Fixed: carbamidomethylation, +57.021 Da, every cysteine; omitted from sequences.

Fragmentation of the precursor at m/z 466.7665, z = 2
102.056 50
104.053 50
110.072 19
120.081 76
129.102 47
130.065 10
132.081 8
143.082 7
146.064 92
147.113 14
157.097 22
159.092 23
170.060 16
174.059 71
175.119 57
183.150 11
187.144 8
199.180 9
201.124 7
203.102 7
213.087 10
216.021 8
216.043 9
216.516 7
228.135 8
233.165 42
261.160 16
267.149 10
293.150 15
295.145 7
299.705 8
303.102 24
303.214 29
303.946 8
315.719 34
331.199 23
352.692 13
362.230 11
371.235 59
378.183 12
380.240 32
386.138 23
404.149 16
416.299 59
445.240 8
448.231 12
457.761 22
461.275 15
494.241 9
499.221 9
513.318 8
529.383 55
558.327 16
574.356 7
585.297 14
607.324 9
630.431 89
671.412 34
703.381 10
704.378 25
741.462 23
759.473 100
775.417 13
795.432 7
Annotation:
  102.056 immonium E
  104.053 immonium M
  146.064 a1
  174.059 b1
  175.119 y1
  303.102 b2
  303.214 y2
  315.719 y5++
  371.235 y6-H2O++
  380.240 y6++
  386.138 b3-H2O
  404.149 b3
  416.299 y3
  457.761 p-H2O++
  499.221 b4-H2O
  529.383 y4
  630.431 y5
  741.462 y6-H2O
  759.473 y6
Matches:
- [+42.0106]-METLLKR (prob. 99%)
Modified residues: acetylation on the N-terminus; Molecular formula: C40H73N11O12S; Precursor mass error: +2.5 ppm; Intensity explained: 57%; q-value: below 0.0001

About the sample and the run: The specimen is from Mus musculus. Sample conditions: genotype: wild type; health: healthy. The protein sample was treated with trypsin for digestion. Instrument: Q Exactive HF-X (fragmentation by HCD).